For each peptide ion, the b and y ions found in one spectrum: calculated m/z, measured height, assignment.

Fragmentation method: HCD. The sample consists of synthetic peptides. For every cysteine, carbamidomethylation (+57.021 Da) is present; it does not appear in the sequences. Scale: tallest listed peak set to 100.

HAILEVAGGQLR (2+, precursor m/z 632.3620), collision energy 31
175.119	7	y1
209.103	100	b2
288.203	2	y2
322.187	36	b3
416.262	2	y3
435.271	13	b4
473.283	2	y4
530.305	13	y5
564.314	12	b5
601.342	25	y6
663.382	6	b6
700.410	27	y7
734.420	4	b7
829.453	38	y8
942.537	62	y9
1055.621	74	y10
1126.658	33	y11

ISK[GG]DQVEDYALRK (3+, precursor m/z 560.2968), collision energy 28
147.113	2	y1
201.123	10	b2
303.214	2	y2
325.703	10	y5(2+)
343.677	2	b5(2+)
383.216	6	y6(2+)
393.211	2	b6(2+)
416.298	7	y3
443.261	3	b3
447.738	8	y7(2+)
457.733	1	b7(2+)
487.335	13	y4
497.272	4	y8(2+)
515.246	3	b8(2+)
558.288	3	b4
561.301	4	y9(2+)
618.815	17	y10(2+)
650.398	14	y5
686.347	10	b5
688.838	2	b11(2+)
739.884	37	y11(2+)
765.425	25	y6
766.889	2	b12(2+)
783.400	100	y12(2+)
785.415	7	b6
894.468	20	y7
914.458	1	b7
993.536	4	y8
1029.485	4	b8
1121.595	1	y9
1236.622	2	y10

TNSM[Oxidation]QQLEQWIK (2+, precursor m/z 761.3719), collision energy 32
147.113	84	y1
216.098	82	b2
260.197	65	y2
303.130	40	b3
446.276	78	y3
450.165	19	b4
536.793	3	y8(2+)
574.335	68	y4
578.224	13	b5
653.827	5	y10(2+)
703.377	89	y5
706.282	10	b6
816.461	100	y6
819.367	6	b7
944.520	60	y7
948.409	6	b8
1072.579	58	y8
1076.468	5	b9
1219.614	13	y9
1262.547	4	b10
1306.646	21	y10

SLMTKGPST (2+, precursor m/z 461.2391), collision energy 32
104.052	17	imm(M)
120.066	15	y1
201.123	55	b2
207.098	3	y2
304.150	14	y3
332.164	2	b3
361.172	29	y4
433.212	2	b4
489.267	41	y5
590.314	61	y6
618.328	2	b6
721.355	100	y7
802.413	1	b8
834.439	1	y8